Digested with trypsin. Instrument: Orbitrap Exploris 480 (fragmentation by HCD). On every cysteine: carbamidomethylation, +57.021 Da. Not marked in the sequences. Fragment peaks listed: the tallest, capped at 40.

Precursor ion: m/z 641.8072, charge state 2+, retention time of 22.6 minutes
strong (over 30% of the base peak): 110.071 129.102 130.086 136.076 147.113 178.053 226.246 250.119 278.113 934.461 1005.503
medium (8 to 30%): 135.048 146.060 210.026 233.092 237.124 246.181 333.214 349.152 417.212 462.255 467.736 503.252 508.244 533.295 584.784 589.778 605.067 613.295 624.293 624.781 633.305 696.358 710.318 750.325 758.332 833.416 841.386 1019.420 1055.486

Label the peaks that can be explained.
147.113 y1; 246.181 y2; 333.214 y3; 462.255 y4; 533.295 y5; 696.358 y6; 833.416 y7; 417.212 y7(2+); 934.461 y8; 467.736 y8(2+); 1005.503 y9; 503.252 y9(2+); 584.784 y10(2+); 278.113 b2; 349.152 b3; 750.325 b6; 129.102 y1-H2O; 130.086 y1-NH3; 1019.420 b9-H2O; 250.119 a2; 110.071 imm H; 136.076 imm Y

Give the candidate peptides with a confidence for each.
NYATHYAESVK
Certainty: 99%

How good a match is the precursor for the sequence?
Theoretical m/z = 641.8068, thus error = +0.7 ppm.